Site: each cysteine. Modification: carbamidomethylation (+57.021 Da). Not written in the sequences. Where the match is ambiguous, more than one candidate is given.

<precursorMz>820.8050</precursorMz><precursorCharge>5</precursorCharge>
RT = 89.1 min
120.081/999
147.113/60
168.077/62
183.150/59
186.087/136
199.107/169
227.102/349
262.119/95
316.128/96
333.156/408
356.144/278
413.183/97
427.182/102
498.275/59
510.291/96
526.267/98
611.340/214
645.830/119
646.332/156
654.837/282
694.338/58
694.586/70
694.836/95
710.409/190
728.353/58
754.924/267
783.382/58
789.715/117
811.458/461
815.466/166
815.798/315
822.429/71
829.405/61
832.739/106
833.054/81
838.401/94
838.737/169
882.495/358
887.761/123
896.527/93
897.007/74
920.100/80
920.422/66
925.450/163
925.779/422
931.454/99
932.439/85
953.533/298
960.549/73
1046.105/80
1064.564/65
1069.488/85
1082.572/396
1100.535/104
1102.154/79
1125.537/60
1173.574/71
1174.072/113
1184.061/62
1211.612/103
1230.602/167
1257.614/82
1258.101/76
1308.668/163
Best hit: QGFPIIFHGVMGKDEREGNSPSFFNPEEAATVTSYLK
Posterior probability: 90%
Elemental formula: C185H275N47O57S | Calculated mass: 4098.9786 Da | Precursor mass error: +2.4 ppm | Intensity explained: 61% | Residues whose order the peaks leave open: Q1-G2, P4-S20, P21-N25, S34-L36
Peak identities: 147.113 is y(1); 510.291 is y(4); 611.340 is y(5); 710.409 is y(6); 811.458 is y(7); 882.495 is y(8); 953.533 is y(9); 1082.572 is y(10); 1211.612 is y(11); 1308.668 is y(12); 654.837 is y(12)^2+; 186.087 is b(2); 333.156 is b(3); 1100.535 is b(20)^2+; 931.454 is b(25)^3+; 1064.564 is y(10)-H2O; 645.830 is y(12)-H2O^2+; 168.077 is b(2)-H2O; 316.128 is b(3)-NH3; 413.183 is b(4)-NH3; 526.267 is b(5)-NH3; 1184.061 is b(22)-NH3^2+; 199.107 is int. PE-CO; 227.102 is int. PE; 262.119 is int. FN; 356.144 is int. PEE; 427.182 is int. PEEA; 120.081 is immonium F; 646.332 is y(12)-H2O^2+ 13C

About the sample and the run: The sample was obtained from Homo sapiens. The sample: extract: whole proteome; method: triplex SILAC (light/medium/heavy), basic reversed-phase fractionation, Q Exactive; silac mix: light DMSO, medium lenalidomide 1 uM, heavy lenalidomide 10 uM; fraction: 02. Proteolytic enzyme: trypsin. MS/MS fragmentation: HCD.